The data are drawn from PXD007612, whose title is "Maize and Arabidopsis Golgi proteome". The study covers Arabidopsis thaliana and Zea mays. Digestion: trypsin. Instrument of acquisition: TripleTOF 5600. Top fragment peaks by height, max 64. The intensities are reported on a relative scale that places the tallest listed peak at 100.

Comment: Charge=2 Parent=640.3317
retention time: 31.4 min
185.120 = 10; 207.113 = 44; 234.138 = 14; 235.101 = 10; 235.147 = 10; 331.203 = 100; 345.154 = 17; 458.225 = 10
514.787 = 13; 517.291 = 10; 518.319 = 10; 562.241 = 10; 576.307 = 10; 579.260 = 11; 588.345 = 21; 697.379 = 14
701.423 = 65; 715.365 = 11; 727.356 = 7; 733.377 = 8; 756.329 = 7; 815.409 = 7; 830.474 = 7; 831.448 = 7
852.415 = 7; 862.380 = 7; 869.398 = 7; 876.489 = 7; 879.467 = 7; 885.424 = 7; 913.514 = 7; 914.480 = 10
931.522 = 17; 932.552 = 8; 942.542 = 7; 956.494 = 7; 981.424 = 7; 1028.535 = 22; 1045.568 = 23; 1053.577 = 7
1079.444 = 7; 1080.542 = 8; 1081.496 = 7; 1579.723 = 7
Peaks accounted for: 331.203 = y3 | 517.291 = y5 | 588.345 = y6 | 701.423 = y7 | 830.474 = y8 | 931.522 = y9 | 1045.568 = y10 | 235.101 = b2 | 579.260 = b5 | 913.514 = y9-H2O | 914.480 = y9-NH3 | 514.787 = y10-NH3^2+ | 562.241 = b5-NH3 | 1028.535 = b10-H2O | 207.113 = a2 | 458.225 = int. NTEL
Top hit: SFNTELASVPSK
Confidence: 0.99
Other possibilities: n/a
Mods: none
Monoisotopic mass: 1278.6456 Da
Cleavages seen: 7 of 11
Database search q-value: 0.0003
Precursor neutral mass: 1278.649 Da